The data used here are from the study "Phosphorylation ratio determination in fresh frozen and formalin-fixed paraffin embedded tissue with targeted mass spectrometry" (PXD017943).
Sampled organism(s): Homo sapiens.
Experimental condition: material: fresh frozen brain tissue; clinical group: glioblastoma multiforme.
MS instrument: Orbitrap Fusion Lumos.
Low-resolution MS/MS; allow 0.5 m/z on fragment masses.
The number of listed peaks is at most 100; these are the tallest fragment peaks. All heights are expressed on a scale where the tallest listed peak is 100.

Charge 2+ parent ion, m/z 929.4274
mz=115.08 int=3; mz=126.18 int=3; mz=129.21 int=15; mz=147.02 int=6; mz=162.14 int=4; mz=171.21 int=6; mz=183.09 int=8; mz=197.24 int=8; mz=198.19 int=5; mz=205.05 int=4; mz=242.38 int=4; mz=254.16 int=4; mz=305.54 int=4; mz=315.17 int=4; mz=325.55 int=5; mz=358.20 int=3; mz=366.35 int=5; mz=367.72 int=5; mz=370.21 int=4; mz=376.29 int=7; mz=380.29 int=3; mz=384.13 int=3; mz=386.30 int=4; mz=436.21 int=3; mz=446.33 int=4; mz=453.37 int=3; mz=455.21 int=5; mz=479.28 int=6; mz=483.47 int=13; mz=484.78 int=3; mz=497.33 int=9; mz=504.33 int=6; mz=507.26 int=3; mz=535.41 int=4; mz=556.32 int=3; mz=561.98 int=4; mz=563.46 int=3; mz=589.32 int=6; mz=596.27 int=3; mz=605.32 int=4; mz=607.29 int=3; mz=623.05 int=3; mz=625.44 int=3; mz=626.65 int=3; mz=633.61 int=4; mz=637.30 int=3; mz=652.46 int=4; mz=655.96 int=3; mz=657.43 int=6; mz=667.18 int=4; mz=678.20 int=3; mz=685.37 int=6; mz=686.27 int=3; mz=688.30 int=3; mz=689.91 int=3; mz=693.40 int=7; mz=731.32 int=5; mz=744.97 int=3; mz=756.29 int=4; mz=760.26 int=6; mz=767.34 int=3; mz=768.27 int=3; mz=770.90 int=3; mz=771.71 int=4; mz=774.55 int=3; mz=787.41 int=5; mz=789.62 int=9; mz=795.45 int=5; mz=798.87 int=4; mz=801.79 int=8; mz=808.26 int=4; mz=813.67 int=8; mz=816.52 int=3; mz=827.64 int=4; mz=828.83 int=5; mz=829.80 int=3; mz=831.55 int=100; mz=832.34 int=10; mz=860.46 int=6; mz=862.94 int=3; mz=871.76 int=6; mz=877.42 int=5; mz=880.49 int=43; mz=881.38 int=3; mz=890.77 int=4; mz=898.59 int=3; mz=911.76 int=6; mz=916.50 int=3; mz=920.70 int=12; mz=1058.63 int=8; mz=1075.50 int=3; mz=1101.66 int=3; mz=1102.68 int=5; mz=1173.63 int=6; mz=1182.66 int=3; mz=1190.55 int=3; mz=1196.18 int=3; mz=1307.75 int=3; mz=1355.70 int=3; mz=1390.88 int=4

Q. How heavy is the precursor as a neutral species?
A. Using (m/z − 1.00728) × 2, the mass is 1856.840 Da.

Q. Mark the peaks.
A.
147.02	y1 +K
376.29	y4 +ASA
504.33	y5 +K
877.42	y8 +DEE
1173.63	y10 +S(ph)E
370.21	b4
483.47	b5 +L
685.37	b7 +SD
129.21	y1-H2O
358.20	y4-H2O
860.46	y8-NH3
1075.50	y10-H3PO4
1190.55	y11-H3PO4
183.09	b2-NH3
254.16	b3-NH3
657.43	a7
880.49	precursor-H3PO4^2
920.70	precursor-H2O^2
686.27	b7 M+1

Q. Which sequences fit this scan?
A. KAAVLSDS(ph)EDEEKASAK
Estimated confidence: highly likely, 95%
Runners-up: none

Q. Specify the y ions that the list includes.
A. y1, y4, y5, y8 and y10.

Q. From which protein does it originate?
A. Protein IWS1 homolog (IWS1, Q96ST2), residues 393 to 409.